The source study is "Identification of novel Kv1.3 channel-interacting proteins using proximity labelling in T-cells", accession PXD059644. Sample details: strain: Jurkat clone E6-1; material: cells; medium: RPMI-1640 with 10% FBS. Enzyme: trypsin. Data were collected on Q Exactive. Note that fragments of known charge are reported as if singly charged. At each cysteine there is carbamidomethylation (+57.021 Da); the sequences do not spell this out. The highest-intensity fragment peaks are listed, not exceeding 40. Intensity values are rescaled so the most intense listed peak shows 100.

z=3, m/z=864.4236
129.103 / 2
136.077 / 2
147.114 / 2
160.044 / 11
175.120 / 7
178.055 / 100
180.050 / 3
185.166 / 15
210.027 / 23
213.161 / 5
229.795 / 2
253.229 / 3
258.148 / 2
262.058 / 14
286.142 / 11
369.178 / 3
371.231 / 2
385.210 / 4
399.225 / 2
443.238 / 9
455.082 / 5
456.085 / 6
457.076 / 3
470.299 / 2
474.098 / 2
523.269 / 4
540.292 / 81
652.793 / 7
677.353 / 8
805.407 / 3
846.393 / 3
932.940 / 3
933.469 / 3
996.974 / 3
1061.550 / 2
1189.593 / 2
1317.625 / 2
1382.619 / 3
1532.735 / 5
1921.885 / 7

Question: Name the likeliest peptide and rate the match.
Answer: VLDGLTAGSSSASQQQQQQHPPGNR
Confidence: 99%
Lower-ranked matches: none

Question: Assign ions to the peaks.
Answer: 175.120 y1, 443.238 y4, 540.292 y5, 677.353 y6, 805.407 y7, 933.469 y8, 1189.593 y10, 1532.735 y13, 932.940 y17^2+, 1921.885 y18, 996.974 y19^2+, 213.161 b2, 385.210 b4, 523.269 y5-17, 185.166 a2, 286.142 LDG internal, 399.225 LDGL internal

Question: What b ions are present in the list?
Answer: b2 and b4.

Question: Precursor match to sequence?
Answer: Using the theoretical m/z of 864.4234, one obtains an error of +0.2 ppm.

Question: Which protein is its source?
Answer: Syntaxin-binding protein 5 (STXBP5, Q5T5C0), residues 9 to 33.